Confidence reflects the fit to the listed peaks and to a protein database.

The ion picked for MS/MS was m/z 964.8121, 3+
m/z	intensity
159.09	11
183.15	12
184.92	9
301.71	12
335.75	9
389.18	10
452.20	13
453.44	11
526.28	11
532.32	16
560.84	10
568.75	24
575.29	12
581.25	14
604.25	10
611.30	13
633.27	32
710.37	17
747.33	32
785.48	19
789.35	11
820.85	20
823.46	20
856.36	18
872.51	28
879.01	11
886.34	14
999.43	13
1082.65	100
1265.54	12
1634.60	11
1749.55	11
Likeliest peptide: GAWHEW[Trp->Kynurenin]DIHEIDM[Oxidation]AVPLSPSEVLLK, 0.85
Mods: oxidation to kynurenine on W6 and oxidation on M13; Precursor error: -0.7 ppm; Backbone bonds with an ion: 12 of 24; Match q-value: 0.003; Protein match: Glucosamine-6-phosphate deaminase (nagB, A5FB65); Residues: 588-612; Organism: Flavobacterium johnsoniae; Order not shown by the fragments: G1-H4, W6-D7, I11-D12, P16-L17, P19-K25
Interpreted peaks:
m/z 159.09: imm. W
m/z 452.20: b4
m/z 526.28: int PSEVL
m/z 568.75: b9++
m/z 581.25: b5
m/z 611.30: int PLSPSE
m/z 633.27: b10++
m/z 747.33: b12++
m/z 785.48: y7
m/z 820.85: b13++
m/z 856.36: b14++
m/z 872.51: y8
m/z 886.34: b7
m/z 999.43: b8
m/z 1082.65: y10
m/z 1265.54: b10

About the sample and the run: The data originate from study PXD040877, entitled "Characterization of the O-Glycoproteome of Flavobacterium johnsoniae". Sample from Flavobacterium johnsoniae UW101. Sample conditions: strain: UW101; extract: SDS-PAGE gel bands, trypsin digest. Enzyme: trypsin. The mass spectrometer was Orbitrap Fusion Lumos.